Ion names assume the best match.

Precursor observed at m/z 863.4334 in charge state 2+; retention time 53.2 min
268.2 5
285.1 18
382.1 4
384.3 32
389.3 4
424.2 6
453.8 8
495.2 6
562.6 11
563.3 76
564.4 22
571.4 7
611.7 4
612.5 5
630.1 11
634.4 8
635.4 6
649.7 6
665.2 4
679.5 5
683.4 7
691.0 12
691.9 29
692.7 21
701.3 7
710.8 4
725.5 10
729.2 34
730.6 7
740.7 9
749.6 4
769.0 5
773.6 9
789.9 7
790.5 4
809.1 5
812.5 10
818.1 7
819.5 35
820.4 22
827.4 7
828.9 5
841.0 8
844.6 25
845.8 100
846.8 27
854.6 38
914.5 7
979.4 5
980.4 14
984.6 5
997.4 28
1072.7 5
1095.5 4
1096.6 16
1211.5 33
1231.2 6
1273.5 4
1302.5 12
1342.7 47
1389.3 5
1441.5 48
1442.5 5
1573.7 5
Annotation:
  424.2 y4+
  495.2 y5+ +A
  725.5 y7+ +TE
  812.5 y8+ +S
  997.4 y10+ +QG
  1096.6 y11+ +V
  1211.5 y12+ +D
  1342.7 y13+ +M
  1441.5 y14+ +V
  789.9 y15++ +H
  285.1 b2+ +FH
  384.3 b3+ +V
  630.1 b5+ +MD
  729.2 b6+ +V
  914.5 b8+ +QG
  1302.5 b12+
  1573.7 b15+ +SAI
  979.4 y10-H2O+
  980.4 y10-NH3+
  701.3 a6+
  854.6 prec-H2O++
ID: FHVMDVQGSTEASAIK(+6.02)
ID confidence: very strong
Elemental formula: C68[13C]6H118N20O25S; Theoretical neutral mass: 1724.8499 Da; Error: +1.4 ppm; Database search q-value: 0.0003; Neutral mass: 1724.852 Da; Order taken from the database: Q7-G8, T10-E11, S13-I15

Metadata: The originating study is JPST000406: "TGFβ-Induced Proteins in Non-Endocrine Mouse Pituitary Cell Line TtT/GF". The sample analysed here came from Mus musculus. Conditions of this sample: strain: TtT/GF; material: cultured cells; silac mix: vehicle (light) and SB431542 TGFβ receptor I inhibitor (heavy); fraction: fraction 8. The sample was digested using trypsin. Tandem mass spectra were obtained on LTQ Orbitrap. MS2 resolution: low (0.5 m/z tolerance).